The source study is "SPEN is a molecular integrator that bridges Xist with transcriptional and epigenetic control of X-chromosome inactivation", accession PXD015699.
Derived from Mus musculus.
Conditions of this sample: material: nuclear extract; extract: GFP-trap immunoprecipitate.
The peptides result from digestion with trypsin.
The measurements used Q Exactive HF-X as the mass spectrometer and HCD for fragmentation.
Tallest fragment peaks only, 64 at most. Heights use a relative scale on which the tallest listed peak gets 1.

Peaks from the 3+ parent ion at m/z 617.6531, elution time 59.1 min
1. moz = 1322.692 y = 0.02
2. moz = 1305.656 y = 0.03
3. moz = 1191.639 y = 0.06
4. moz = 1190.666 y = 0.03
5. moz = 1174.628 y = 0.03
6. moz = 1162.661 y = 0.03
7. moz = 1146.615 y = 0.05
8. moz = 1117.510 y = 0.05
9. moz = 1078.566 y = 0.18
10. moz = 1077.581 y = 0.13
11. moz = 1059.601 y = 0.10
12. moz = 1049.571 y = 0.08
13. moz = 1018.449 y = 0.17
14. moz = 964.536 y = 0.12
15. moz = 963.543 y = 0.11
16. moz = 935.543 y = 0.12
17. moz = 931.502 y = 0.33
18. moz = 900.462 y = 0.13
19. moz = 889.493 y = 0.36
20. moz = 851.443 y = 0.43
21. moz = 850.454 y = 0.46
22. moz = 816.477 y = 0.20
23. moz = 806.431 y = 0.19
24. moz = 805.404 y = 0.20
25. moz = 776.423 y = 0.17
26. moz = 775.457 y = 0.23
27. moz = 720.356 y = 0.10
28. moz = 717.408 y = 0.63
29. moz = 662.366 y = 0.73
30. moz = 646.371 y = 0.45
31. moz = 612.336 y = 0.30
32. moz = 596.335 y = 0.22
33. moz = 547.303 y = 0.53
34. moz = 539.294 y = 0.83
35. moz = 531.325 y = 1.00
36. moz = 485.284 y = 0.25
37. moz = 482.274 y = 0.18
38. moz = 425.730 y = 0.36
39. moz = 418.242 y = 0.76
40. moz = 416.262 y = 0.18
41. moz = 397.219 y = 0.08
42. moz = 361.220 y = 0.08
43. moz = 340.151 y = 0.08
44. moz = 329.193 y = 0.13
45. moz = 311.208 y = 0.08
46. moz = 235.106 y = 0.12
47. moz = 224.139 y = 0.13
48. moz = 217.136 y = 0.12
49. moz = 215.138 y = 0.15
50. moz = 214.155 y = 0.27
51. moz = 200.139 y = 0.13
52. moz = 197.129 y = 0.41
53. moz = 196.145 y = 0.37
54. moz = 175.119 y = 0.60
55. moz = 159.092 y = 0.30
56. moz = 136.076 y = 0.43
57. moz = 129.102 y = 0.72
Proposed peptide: QLDFNSSKDVAVMQLR (99%)
Mods: none; Chemical formula: C79H131N23O26S; Calculated monoisotopic mass: 1849.9356 Da; Error: +1.0 ppm; Cleavages seen: 9 of 15; Neutral mass: 1849.937 Da
Fragment annotation:
ion	m/z
y1	175.12
a2	214.16
b2-H2O	224.14
b3-NH3	340.15
y3	416.26
y4	547.30
y5	646.37
y6	717.41
y14²⁺	805.40
y7	816.48
y8	931.50
b9-NH3	1018.45
y9	1059.60
b10-NH3	1117.51